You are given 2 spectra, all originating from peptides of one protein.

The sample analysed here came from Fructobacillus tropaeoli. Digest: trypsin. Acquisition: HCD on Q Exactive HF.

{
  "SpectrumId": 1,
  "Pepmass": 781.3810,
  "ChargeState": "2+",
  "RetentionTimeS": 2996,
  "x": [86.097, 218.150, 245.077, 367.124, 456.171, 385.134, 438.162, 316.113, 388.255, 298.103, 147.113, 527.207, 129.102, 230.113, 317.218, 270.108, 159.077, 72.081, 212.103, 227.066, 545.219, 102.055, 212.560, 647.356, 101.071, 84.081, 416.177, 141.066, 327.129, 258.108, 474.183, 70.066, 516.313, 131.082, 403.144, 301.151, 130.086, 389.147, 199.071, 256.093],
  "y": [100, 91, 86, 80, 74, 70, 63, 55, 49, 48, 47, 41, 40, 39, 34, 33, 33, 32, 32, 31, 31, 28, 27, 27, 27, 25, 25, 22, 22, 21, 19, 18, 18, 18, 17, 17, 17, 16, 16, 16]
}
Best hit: EDASAAIQEMQAVAK (high, 99%)
Peak annotations:
72.08  Imm-V
84.08  Imm-K-NH3
86.10  Imm-L/I
101.07  Imm-Q
102.06  a1
129.10  y1-H2O
130.09  y1-NH3
131.08  internal-AS-CO
141.07  internal-AS-H2O
147.11  y1
159.08  internal-AS
212.10  internal-ASA-H2O
218.15  y2
227.07  b2-H2O
230.11  internal-ASA
245.08  b2
258.11  internal-QE
298.10  b3-H2O
301.15  internal-ASAA
316.11  b3
317.22  y3
385.13  b4-H2O
388.26  y4
389.15  internal-QEM
403.14  b4
456.17  b5-H2O
474.18  b5
516.31  y5
527.21  b6-H2O
545.22  b6
647.36  y6

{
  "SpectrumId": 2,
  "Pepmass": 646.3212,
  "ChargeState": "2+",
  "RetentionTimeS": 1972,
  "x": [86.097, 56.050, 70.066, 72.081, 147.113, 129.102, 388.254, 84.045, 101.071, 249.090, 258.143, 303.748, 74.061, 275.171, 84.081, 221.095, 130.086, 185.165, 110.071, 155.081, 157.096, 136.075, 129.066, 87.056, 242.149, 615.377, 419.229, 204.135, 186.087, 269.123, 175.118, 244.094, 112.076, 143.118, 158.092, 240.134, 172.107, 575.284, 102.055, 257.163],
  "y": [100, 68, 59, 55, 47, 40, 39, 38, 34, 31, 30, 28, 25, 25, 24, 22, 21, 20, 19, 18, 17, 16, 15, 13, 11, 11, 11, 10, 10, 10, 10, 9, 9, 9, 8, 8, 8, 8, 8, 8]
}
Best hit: M(ox)TNNAENILQK (high, 99%)
Peak annotations:
74.06  Imm-T
84.05  Imm-E-H2O
84.08  Imm-K-NH3
86.10  Imm-L/I
87.06  Imm-N
101.07  Imm-Q
102.06  Imm-E
129.10  y1-H2O
130.09  y1-NH3
147.11  y1
221.10  a2
249.09  b2
257.16  y2-H2O
258.14  y2-NH3
275.17  y2
388.25  y3
615.38  y5

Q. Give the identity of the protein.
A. Serine--tRNA ligase (serS, A0A3F3H1T6).

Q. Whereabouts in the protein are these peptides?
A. EDASAAIQEMQAVAK (67-81), MTNNAENILQK (310-320).

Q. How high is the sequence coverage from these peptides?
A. 26 of 436 residues, which is 6%.